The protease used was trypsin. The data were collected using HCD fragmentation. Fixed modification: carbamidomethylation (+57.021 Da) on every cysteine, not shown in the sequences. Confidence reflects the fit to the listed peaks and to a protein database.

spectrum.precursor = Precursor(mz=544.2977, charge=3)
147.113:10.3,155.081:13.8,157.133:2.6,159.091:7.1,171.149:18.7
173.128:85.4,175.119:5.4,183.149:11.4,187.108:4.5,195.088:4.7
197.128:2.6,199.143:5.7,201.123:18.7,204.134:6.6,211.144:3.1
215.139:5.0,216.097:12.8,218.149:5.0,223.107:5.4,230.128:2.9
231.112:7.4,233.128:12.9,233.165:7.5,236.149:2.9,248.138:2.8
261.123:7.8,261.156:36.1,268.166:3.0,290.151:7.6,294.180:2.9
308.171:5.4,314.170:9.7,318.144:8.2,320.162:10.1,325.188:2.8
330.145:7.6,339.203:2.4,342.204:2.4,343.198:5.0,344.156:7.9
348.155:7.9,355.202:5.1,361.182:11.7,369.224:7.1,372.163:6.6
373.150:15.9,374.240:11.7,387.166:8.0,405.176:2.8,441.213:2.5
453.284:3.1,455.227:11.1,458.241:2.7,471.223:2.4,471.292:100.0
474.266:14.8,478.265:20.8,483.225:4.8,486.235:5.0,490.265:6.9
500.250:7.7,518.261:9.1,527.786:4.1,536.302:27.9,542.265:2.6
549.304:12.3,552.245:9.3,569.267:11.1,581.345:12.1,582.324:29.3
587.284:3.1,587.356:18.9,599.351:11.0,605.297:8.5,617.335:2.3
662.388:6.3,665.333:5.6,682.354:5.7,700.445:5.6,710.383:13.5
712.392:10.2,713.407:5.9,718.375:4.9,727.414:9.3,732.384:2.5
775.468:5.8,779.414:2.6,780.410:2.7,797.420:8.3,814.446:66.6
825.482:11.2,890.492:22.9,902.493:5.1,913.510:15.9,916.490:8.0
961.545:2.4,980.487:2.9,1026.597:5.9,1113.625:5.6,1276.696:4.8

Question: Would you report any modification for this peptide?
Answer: The answer is no.

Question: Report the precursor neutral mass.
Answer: 1629.871 Da, calculated as (m/z − 1.00728) × 3.

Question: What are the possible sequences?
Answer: SIGPYSLVSQQPLGGK
Match confidence: 99%
Other contenders: none

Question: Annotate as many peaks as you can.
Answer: 147.113 y1 | 204.134 y2 | 261.156 y3 | 374.240 y4 | 471.292 y5 | 236.149 y5^2+ | 599.351 y6 | 727.414 y7 | 814.446 y8 | 913.510 y9 | 1026.597 y10 | 1113.625 y11 | 1276.696 y12 | 201.123 b2 | 355.202 b4 | 518.261 b5 | 605.297 b6 | 718.375 b7 | 187.108 y2-NH3 | 582.324 y6-NH3 | 710.383 y7-NH3 | 797.420 y8-NH3 | 500.250 b5-H2O | 587.284 b6-H2O | 173.128 a2 | 490.265 a5 | 155.081 GP internal | 183.149 PL-CO internal | 211.144 PL internal | 216.097 SQ internal | 233.128 PY-CO internal | 261.123 PY internal | 268.166 IGP internal | 318.144 GPY internal | 325.188 PLGG internal | 330.145 PYS-H2O internal | 339.203 QPL internal | 344.156 SQQ internal | 348.155 PYS internal | 405.176 GPYS internal

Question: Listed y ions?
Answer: y1, y2, y3, y4, y5, y6, y7, y8, y9, y10, y11 and y12.

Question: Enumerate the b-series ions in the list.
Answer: b2, b4, b5, b6 and b7.

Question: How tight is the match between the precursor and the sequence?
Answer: The theoretical m/z is 544.2982, which gives an error of -0.8 ppm.

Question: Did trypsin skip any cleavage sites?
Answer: Missed sites: 0.